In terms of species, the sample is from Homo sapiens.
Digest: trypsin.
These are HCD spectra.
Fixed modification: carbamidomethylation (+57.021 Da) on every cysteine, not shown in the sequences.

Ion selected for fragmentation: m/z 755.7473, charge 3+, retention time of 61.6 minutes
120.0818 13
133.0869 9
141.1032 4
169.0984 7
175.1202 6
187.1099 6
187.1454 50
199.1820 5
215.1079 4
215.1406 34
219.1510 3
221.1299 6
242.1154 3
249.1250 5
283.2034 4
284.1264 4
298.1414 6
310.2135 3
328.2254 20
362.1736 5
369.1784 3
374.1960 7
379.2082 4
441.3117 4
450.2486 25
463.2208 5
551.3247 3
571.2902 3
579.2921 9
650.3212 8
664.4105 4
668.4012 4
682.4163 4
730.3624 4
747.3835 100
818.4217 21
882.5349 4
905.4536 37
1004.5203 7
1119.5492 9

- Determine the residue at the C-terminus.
  Arginine (R).

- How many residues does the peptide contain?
  It has 22 residues.

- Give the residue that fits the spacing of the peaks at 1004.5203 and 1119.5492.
  They sit 115.0289 apart, and that matches aspartate (D) (residue mass 115.0269).

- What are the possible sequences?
  TILISTAVTFVDVSAPAEAGFR
Match probability: 99%
Not ruled out: none found

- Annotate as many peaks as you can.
  y1 175.1202
y3 379.2082
y4 450.2486
y5 579.2921
y7 747.3835
y7++ 374.1960
y8 818.4217
y9 905.4536
y10 1004.5203
y11 1119.5492
b2 215.1406
b3 328.2254
b4 441.3117
y7-NH3 730.3624
b3-H2O 310.2135
b7-H2O 682.4163
b9-H2O 882.5349
a2 187.1454
int AP-CO 141.1032
int AP 169.0984
int VS 187.1099
int TF-CO 221.1299
int TF 249.1250
int PAE 298.1414
int FVD 362.1736
int APAE 369.1784
int TFVD 463.2208
imm F 120.0818

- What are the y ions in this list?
  y1, y3, y4, y5, y7, y8, y9, y10 and y11.